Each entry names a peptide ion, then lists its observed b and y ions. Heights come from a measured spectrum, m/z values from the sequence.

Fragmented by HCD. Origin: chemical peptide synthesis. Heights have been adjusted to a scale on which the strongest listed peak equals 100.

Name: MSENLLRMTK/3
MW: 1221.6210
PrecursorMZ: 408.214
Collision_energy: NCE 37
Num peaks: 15
147.113 55 y1
219.080 6 b2
248.160 20 y2
324.697 8 y5^2+
379.201 13 y3
381.239 11 y6^2+
438.260 13 y7^2+
502.781 2 y8^2+
535.302 40 y4
546.298 5 y9^2+
648.386 100 y5
761.470 55 y6
844.435 4 b7
875.513 86 y7
1004.556 4 y8

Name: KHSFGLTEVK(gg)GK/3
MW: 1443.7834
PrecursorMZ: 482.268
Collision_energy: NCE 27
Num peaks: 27
147.113 6 y1
204.134 22 y2
266.161 9 b2
273.174 8 y4^2+
279.145 1 b5^2+
335.687 19 b6^2+
337.695 2 y5^2+
353.193 3 b3
386.211 22 b7^2+
388.219 21 y6^2+
444.761 2 y7^2+
446.272 81 y3
450.732 24 b8^2+
500.262 9 b4
545.341 100 y4
557.283 16 b5
590.322 2 y10^2+
621.336 9 b10^2+
649.846 13 b11^2+
658.852 8 y11^2+
670.367 45 b6
674.383 71 y5
771.415 13 b7
775.431 49 y6
900.457 23 b8
945.536 3 y8
999.526 3 b9

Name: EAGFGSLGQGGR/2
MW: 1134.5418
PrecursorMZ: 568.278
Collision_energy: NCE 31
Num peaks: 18
175.119 3 y1
201.087 9 b2
232.140 3 y2
258.108 13 b3
289.162 16 y3
294.167 1 y6^2+
366.193 1 y8^2+
405.177 1 b4
417.220 8 y4
439.728 4 y9^2+
468.238 1 y10^2+
474.242 68 y5
587.326 32 y6
674.358 31 y7
731.379 100 y8
878.448 12 y9
935.469 27 y10
1006.506 1 y11

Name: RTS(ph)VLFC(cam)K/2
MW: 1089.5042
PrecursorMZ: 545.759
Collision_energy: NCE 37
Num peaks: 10
147.113 58 y1
258.156 15 b2
307.143 100 y2
425.154 4 b3
454.212 26 y3
524.223 7 b4
567.296 9 y4
637.307 51 b5
666.364 3 y5
784.375 21 b6

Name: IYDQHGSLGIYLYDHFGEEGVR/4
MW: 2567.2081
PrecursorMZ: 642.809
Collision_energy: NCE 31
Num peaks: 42
175.119 21 y1
277.155 35 b2
331.209 25 y3
392.182 8 b3
397.196 2 y7^2+
401.180 5 b7^2+
460.251 22 y4
465.725 70 y8^2+
486.233 8 b9^2+
523.239 29 y9^2+
542.775 3 b10^2+
589.294 6 y5
604.770 90 y10^2+
624.306 3 b11^2+
646.315 94 y6
657.299 3 b5
661.312 75 y11^2+
683.666 49 y18^3+
714.321 6 b6
726.352 6 y19^3+
742.844 100 y12^2+
764.694 43 y20^3+
765.683 8 b20^3+
793.384 97 y7
799.386 13 y13^2+
801.353 21 b7
819.049 90 y21^3+
827.897 46 y14^2+
884.439 14 y15^2+
888.423 3 b15^2+
914.437 6 b8
927.955 14 y16^2+
930.443 49 y8
956.465 52 y17^2+
971.458 75 b9
1024.995 22 y18^2+
1045.470 46 y9
1084.542 24 b10
1208.533 43 y10
1247.605 13 b11
1321.617 16 y11
1484.680 11 y12

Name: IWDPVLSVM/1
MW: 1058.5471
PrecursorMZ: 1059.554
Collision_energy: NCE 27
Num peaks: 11
249.127 7 y2
300.171 11 b2
415.198 55 b3
449.243 10 y4
512.250 34 b4
611.319 98 b5
645.364 92 y6
724.403 100 b6
760.391 14 y7
811.435 54 b7
910.503 28 b8

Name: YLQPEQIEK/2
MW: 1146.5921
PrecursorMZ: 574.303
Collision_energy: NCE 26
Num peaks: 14
147.113 3 y1
276.155 3 y2
277.155 22 b2
372.200 1 y6^2+
389.239 3 y3
405.213 17 b3
436.230 4 y7^2+
492.772 1 y8^2+
517.298 4 y4
646.341 2 y5
743.393 100 y6
871.452 25 y7
872.451 9 b7
984.536 4 y8

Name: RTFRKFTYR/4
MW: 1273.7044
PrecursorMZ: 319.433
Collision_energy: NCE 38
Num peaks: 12
175.119 86 y1
203.116 4 b3^2+
258.156 25 b2
279.501 2 b6^3+
281.166 43 b4^2+
338.182 100 y2
345.214 30 b5^2+
405.224 20 b3
435.751 2 y6^2+
439.230 37 y3
561.326 8 b4
586.298 8 y4

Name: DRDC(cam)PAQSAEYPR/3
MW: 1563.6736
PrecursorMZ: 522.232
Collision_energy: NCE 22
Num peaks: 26
175.119 2 y1
272.172 9 y2
274.100 5 b4^2+
282.642 1 y4^2+
318.161 4 y5^2+
322.626 31 b5^2+
358.145 65 b6^2+
361.677 12 y6^2+
422.174 40 b7^2+
425.706 13 y7^2+
435.235 26 y3
465.690 28 b8^2+
501.209 7 b9^2+
509.751 6 y9^2+
547.193 55 b4
564.278 52 y4
565.730 4 b10^2+
635.315 36 y5
715.283 43 b6
722.347 100 y6
843.341 20 b7
850.405 46 y7
921.442 2 y8
930.373 5 b8
1001.411 2 b9
1130.453 1 b10

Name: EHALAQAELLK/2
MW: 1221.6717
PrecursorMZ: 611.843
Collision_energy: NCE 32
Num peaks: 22
147.113 25 y1
260.197 21 y2
267.109 100 b2
325.666 1 b6^2+
338.146 62 b3
361.185 4 b7^2+
373.281 16 y3
425.706 4 b8^2+
451.230 9 b4
502.324 8 y4
522.267 8 b5
547.322 23 y10^2+
573.361 12 y5
650.326 5 b6
701.419 11 y6
721.363 7 b7
772.456 34 y7
850.405 12 b8
885.540 28 y8
956.578 48 y9
963.489 7 b9
1076.573 1 b10

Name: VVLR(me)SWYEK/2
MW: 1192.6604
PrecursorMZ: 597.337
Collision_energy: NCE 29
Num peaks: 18
147.113 49 y1
199.144 16 b2
276.155 26 y2
378.232 2 b6^2+
439.219 13 y3
441.727 3 y6^2+
459.763 5 b7^2+
482.345 7 b4
498.269 10 y7^2+
524.285 2 b8^2+
547.803 20 y8^2+
712.330 7 y5
755.456 39 b6
882.447 6 y6
918.520 83 b7
995.531 29 y7
1047.562 100 b8
1094.599 7 y8

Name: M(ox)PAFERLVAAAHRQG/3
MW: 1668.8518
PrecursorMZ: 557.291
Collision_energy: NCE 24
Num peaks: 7
480.752 67 b8^2+
516.271 33 b9^2+
551.789 33 b10^2+
677.871 100 y12^2+
710.369 33 y7
713.389 67 y13^2+
761.916 67 y14^2+